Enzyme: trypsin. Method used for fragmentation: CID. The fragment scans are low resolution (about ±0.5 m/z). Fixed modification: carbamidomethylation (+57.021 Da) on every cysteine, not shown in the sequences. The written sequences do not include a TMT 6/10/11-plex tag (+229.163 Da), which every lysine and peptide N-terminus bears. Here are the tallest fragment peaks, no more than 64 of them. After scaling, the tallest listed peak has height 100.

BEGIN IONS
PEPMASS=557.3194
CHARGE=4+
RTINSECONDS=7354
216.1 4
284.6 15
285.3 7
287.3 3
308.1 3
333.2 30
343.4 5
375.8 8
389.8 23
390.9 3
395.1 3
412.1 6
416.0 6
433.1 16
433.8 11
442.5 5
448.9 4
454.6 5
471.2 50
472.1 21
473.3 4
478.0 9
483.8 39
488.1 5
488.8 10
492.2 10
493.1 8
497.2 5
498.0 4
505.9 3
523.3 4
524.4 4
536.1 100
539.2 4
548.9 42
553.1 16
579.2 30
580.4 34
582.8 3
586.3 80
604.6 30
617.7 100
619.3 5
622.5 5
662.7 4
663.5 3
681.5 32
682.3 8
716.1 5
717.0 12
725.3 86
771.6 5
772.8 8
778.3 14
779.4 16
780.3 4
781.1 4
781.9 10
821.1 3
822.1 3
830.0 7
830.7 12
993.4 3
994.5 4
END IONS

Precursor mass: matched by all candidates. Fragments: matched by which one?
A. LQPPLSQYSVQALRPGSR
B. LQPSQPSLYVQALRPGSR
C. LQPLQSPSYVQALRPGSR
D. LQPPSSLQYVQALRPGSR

A.

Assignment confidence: 99%
Explained peaks:
ion	m/z
y9²⁺	492.2
y10²⁺	536.1
y11²⁺	617.7
y12²⁺	681.5
y13²⁺	725.3
y13³⁺	483.8
y14²⁺	781.9
y15²⁺	830.0
y16³⁺	586.3
b2	471.2
b4²⁺	333.2
b5	778.3
b5²⁺	389.8
b9²⁺	622.5
b12²⁺	771.6
y14-H2O²⁺ or y14-NH3²⁺	772.8
p-H2O⁴⁺	553.1
b2+i	472.1